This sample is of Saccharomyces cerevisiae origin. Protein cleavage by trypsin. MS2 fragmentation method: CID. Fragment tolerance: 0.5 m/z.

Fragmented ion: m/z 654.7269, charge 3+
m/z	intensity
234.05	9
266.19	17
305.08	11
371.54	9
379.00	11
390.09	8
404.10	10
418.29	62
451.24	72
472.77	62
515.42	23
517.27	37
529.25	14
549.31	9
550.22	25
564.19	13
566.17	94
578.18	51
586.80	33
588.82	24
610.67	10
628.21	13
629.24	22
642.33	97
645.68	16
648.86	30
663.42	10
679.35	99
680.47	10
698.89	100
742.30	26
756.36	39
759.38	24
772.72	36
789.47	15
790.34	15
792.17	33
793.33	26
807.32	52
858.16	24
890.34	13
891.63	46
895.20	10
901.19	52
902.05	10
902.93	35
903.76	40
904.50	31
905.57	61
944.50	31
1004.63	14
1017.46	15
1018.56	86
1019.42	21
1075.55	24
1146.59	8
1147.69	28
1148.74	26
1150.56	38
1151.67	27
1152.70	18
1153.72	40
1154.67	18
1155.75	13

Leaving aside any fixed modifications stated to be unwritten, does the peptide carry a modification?
Yes, record an iTRAQ 8-plex tag on the N-terminus and an iTRAQ 8-plex tag on K11.

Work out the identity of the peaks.
| m/z | ion |
|---|---|
| 451.24 | y1 |
| 566.17 | y2 |
| 679.35 | y3 |
| 807.32 | y4 |
| 944.50 | y5 |
| 472.77 | y5²⁺ |
| 529.25 | y6²⁺ |
| 610.67 | y7²⁺ |
| 772.72 | y10²⁺ |
| 418.29 | b1 |
| 629.24 | b3 |
| 742.30 | b4 |
| 905.57 | b5 |
| 1018.56 | b6 |
| 578.18 | b7²⁺ |
| 642.33 | b8²⁺ |
| 698.89 | b9²⁺ |
| 756.36 | b10²⁺ |
| 789.47 | y4-H2O |
| 648.86 | precursor-H2O³⁺ |
| 680.47 | y3 isotope |
| 1019.42 | b6 isotope |

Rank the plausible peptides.
(itraq8)-IPNIYLHQIDK(itraq8) (99%)

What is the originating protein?
ER-retained PMA1-suppressing protein 1 (EPS1, P40557), residues 356 to 366.

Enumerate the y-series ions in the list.
y1, y2, y3, y4, y5, y6, y7 and y10.

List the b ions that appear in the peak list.
b1, b3, b4, b5, b6, b7, b8, b9 and b10.

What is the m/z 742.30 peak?
mz=742.30; ion=b4; description=the first 4 residues (IPNI), charge 1+